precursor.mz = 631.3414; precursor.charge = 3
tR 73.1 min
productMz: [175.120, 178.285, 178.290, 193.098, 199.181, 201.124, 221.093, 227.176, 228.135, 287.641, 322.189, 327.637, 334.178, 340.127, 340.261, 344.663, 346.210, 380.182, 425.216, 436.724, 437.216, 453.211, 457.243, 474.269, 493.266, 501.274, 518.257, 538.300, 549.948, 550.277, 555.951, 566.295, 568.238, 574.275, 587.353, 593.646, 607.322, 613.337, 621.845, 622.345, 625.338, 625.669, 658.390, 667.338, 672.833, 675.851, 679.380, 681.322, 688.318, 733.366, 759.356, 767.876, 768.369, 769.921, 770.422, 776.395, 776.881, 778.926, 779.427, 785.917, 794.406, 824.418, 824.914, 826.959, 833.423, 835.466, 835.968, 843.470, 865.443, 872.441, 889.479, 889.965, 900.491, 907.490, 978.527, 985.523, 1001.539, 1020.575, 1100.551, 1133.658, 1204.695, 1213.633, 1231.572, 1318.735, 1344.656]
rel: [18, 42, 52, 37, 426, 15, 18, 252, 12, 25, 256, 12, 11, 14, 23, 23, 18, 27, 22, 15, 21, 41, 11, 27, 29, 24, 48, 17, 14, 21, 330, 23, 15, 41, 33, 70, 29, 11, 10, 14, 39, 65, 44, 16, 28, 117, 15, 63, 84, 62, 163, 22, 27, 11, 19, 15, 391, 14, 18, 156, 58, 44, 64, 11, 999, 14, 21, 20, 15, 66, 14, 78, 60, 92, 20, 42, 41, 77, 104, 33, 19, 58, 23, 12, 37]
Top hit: LIISDHLDLLANHDFR (confidence 99%)
PTMs: none
Share of listed intensity explained: 82%
From protein: RNA polymerase sigma-54 factor (rpoN, P24255)
Position in protein: 218-233
Taxon: Escherichia coli
Measured neutral mass: 1891.002 Da
Residues the ladder does not order: none
Peak assignments: y1 175.120; y2 322.189; y3 437.216; y4 574.275; y4^2+ 287.641; y5 688.318; y5^2+ 344.663; y6 759.356; y6^2+ 380.182; y7 872.441; y7^2+ 436.724; y8 985.523; y8^2+ 493.266; y9 1100.551; y10 1213.633; y10^2+ 607.322; y11^2+ 675.851; y12^2+ 733.366; y13^2+ 776.881; y13^3+ 518.257; y14^2+ 833.423; y14^3+ 555.951; y15^2+ 889.965; y15^3+ 593.646; b2 227.176; b3 340.261; b6 679.380; b8 907.490; b9 1020.575; b10 1133.658; b11 1204.695; b12 1318.735; b14^2+ 785.917; y11-NH3^2+ 667.338; y13-H2O^2+ 767.876; y13-NH3^2+ 768.369; y14-H2O^2+ 824.418; y14-NH3^2+ 824.914; b8-H2O 889.479; a2 199.181; parent-H2O^3+ 625.338; parent-NH3^3+ 625.669; IS internal 201.124; SDH internal 340.127; ISDH internal 453.211

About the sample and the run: The biological source of the sample is Escherichia coli. Sample conditions: fraction: peptide SEC fraction 10. Proteins were cut into peptides with trypsin. Data were collected with HCD fragmentation on Orbitrap Fusion Lumos.